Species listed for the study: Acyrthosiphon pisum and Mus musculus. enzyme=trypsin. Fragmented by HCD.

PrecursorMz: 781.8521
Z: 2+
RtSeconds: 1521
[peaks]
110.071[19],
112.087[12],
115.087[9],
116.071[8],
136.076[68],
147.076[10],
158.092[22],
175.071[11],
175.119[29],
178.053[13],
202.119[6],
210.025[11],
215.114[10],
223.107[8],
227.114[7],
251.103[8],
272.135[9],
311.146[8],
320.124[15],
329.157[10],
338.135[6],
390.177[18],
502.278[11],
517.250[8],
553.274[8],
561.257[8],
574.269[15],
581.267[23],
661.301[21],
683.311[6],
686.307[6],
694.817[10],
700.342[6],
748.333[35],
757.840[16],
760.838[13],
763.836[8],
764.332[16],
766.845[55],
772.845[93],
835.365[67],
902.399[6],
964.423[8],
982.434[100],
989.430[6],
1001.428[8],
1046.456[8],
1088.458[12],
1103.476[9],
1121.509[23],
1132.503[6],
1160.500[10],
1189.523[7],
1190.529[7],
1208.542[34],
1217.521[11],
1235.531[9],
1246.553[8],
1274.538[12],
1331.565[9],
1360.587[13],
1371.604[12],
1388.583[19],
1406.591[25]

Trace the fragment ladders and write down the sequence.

Since the precursor at m/z 781.8521 has charge 2+, its neutral mass is 1561.690 Da.

y ladder, starting at 19.018 for water plus a proton, read from the C-terminus:
y1 175.119: +156.101 = R
y 517.250: +342.131 = an unresolved gap
y 574.269: +57.019 = G
y 661.301: +87.032 = S
y 748.333: +87.032 = S
y 835.365: +87.032 = S
y 982.434: +147.069 = F
From the last y ion to the intact peptide (MH+): 580.26 = an unresolved gap

b ions, from the N-terminus, starting at a proton (1.007):
b2 175.071: +174.064 = possibly S + S
b3 338.135: +163.064 = Y
b5 581.267: +243.132 = a gap consistent with R + S
b 902.399: +321.132 = an unresolved gap
b 989.430: +87.031 = S
b 1046.456: +57.026 = G
b 1103.476: +57.020 = G
b 1160.500: +57.024 = G
b 1217.521: +57.021 = G
b 1274.538: +57.017 = G
b 1331.565: +57.027 = G
b 1388.583: +57.018 = G
Spacing between the final b ion and MH+ minus water: 156.10 = R

Result: <174.064>Y<243.132>FSSSGGGGGGGR, incomplete where a mass is shown.

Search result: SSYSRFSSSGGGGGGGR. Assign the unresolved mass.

174.064 Da is SS, whose residues add up to 174.064.
243.132 Da is SR, whose residues add up to 243.133.
Calculated mass 1561.687 Da; observed 1561.690 Da.

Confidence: very high, 99%
What each peak is:
112.087,imm R-NH3
136.076,imm Y
147.076,a2
158.092,y1-NH3
175.071,b2
175.119,y1
215.114,y2-NH3
223.107,int(SY-CO)
251.103,int(SY)
272.135,y3-NH3
320.124,b3-H2O
329.157,y4-NH3
338.135,b3
517.250,y7
553.274,a5
561.257,y13-NH3 2+
574.269,y8
581.267,b5
661.301,y9
686.307,y15-NH3 2+
694.817,y15 2+
748.333,y10
772.845,prec-H2O 2+
835.365,y11
902.399,b8
964.423,y12-H2O
982.434,y12
989.430,b9
1046.456,b10
1103.476,b11
1121.509,y13-NH3
1132.503,a12
1160.500,b12
1189.523,a13
1190.529,a13 13C
1208.542,y14-NH3
1217.521,b13
1246.553,a14
1274.538,b14
1331.565,b15
1360.587,a16
1371.604,y15-NH3
1388.583,b16